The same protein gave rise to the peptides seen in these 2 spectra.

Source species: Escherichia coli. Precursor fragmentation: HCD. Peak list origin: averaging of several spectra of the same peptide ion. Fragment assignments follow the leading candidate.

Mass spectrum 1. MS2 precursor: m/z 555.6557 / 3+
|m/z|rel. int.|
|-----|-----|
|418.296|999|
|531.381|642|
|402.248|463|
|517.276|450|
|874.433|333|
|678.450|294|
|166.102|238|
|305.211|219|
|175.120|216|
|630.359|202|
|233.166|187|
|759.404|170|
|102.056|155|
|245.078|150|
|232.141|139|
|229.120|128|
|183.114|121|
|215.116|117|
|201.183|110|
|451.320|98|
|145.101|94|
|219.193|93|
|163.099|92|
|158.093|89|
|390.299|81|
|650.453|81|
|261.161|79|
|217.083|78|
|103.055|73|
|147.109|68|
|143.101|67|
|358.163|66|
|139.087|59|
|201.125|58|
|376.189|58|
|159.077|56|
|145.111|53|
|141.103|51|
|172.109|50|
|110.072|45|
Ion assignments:
imm E	102.056
y1-NH3	158.093
y1	175.120
internal-ID-CO	201.125
y2-NH3	215.116
internal-DE-CO	217.083
internal-ID	229.120
y2	232.141
internal-IF-CO	233.166
internal-DE	245.078
internal-IF	261.161
intact tag	305.211
internal-IDE	358.163
internal-FID	376.189
a1	390.299
y4	402.248
b1	418.296
y5	517.276
b2	531.381
y6	630.359
a3	650.453
b3	678.450
y7	759.404
y8	874.433
Best hit: [iTRAQ8plex]-IIFIDEIDAVGR
Probability: 99%

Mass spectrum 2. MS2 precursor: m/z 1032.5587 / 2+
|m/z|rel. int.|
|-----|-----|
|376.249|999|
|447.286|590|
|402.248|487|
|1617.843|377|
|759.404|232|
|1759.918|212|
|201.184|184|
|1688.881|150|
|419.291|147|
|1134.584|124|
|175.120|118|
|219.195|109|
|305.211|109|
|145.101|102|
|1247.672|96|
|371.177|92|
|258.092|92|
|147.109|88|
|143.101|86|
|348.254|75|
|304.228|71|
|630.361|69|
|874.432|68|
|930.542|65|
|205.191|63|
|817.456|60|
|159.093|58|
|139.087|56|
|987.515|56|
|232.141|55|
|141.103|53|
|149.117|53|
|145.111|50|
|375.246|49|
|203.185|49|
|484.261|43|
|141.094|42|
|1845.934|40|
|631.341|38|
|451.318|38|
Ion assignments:
y1	175.120
y2	232.141
internal-PC[Carbamidomethyl]	258.092
intact tag	305.211
a1	348.254
internal-PC[Carbamidomethyl]I	371.177
b1	376.249
y4	402.248
a2	419.291
b2	447.286
internal-PC[Carbamidomethyl]II	484.261
y6	630.361
y7	759.404
b5	817.456
y8	874.432
b6	930.542
y9	987.515
y10	1134.584
y11	1247.672
y14	1617.843
y15	1688.881
Best hit: [iTRAQ8plex]-AAPC[Carbamidomethyl]IIFIDEIDAVGR
Probability: 99%

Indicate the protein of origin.
ATP-dependent zinc metalloprotease FtsH (ftsH, P0AAI3).

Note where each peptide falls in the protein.
AAPCIIFIDEIDAVGR (243-258), IIFIDEIDAVGR (247-258).

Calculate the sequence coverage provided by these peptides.
Of 644 residues, they cover 16 (2%).